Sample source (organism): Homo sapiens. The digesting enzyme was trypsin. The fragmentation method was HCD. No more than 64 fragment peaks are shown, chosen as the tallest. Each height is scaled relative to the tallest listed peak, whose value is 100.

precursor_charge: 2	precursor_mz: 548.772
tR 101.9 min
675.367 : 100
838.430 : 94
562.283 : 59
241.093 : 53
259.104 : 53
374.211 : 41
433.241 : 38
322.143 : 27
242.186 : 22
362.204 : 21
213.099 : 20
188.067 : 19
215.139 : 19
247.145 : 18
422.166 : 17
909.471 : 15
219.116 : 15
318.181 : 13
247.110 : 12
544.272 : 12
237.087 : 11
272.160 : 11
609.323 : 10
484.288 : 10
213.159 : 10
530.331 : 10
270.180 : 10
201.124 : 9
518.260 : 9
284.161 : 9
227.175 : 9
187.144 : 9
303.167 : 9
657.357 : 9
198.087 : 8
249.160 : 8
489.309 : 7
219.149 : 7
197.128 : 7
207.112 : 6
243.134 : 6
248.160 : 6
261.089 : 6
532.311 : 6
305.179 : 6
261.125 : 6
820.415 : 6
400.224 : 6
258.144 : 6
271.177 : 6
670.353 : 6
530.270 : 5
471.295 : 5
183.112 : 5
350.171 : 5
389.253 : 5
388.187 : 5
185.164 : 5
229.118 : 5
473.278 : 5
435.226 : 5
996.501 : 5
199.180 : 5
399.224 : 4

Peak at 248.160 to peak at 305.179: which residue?
Taking the difference yields 57.019, in agreement with glycine (G), residue mass 57.021.

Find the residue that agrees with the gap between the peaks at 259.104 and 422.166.
A gap of 163.062 fits tyrosine (Y), residue mass 163.063.

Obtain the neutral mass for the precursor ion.
A neutral mass of 1095.529 Da follows from (m/z − 1.00728) × 2.

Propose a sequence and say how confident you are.
(carb)-GSAYLEAGGTK
Confidence: very high, 99%

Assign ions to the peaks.
  248.16 y2+
  305.18 y3+
  362.20 y4+
  433.24 y5+
  562.28 y6+
  675.37 y7+
  838.43 y8+
  909.47 y9+
  996.50 y10+
  188.07 b2+
  259.10 b3+
  422.17 b4+
  544.27 y6-H2O+
  657.36 y7-H2O+
  820.42 y8-H2O+
  241.09 b3-H2O+
  215.14 LE-CO internal
  243.13 LE internal
  435.23 SAYL internal

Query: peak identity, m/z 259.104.
The m/z 259.104 peak is b3+, meaning the first 3 residues (GSA), charge 1+.

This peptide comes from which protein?
Exosome complex component MTR3 (EXOSC6, Q5RKV6), residues 51 to 61.